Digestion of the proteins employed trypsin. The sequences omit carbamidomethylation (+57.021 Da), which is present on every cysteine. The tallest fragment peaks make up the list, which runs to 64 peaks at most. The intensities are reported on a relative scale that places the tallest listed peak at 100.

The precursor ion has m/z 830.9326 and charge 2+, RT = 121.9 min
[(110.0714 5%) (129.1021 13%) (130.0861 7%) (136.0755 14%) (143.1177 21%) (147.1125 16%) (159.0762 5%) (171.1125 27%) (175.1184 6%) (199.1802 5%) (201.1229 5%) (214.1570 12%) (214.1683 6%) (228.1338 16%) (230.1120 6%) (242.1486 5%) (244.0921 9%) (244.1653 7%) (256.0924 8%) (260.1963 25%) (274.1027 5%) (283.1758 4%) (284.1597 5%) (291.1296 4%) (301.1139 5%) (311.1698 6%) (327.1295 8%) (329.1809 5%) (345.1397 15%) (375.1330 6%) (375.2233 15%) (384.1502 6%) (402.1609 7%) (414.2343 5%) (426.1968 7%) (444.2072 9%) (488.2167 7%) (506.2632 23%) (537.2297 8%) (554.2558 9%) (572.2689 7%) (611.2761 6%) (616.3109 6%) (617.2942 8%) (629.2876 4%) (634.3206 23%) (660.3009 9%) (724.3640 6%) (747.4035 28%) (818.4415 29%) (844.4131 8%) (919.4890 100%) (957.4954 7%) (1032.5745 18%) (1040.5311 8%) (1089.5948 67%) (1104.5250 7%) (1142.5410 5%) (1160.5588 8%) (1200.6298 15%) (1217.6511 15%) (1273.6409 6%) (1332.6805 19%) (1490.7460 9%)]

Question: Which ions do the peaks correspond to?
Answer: 147.1125 -> y1 | 260.1963 -> y2 | 375.2233 -> y3 | 506.2632 -> y4 | 634.3206 -> y5 | 747.4035 -> y6 | 818.4415 -> y7 | 919.4890 -> y8 | 1332.6805 -> y12 | 1490.7460 -> y14 | 171.1125 -> b2 | 228.1338 -> b3 | 329.1809 -> b4 | 129.1021 -> y1-H2O | 130.0861 -> y1-NH3 | 616.3109 -> y5-H2O | 617.2942 -> y5-NH3 | 311.1698 -> b4-H2O | 724.3640 -> b8-H2O | 143.1177 -> a2 | 159.0762 -> int. GT | 201.1229 -> int. VT | 230.1120 -> int. AGT | 242.1486 -> int. LQ | 375.1330 -> int. QMD | 414.2343 -> int. TALQ | 488.2167 -> int. LQMD

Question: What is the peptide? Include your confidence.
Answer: VAGTEQGVTALQMDIK [99%]

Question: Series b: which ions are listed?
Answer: b2, b3 and b4.

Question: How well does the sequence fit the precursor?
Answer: The calculated m/z comes out at 830.9324, for an error of +0.3 ppm.

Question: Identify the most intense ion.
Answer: m/z 919.4890 is due to y8, that is, the last 8 residues (TALQMDIK), charge 1+.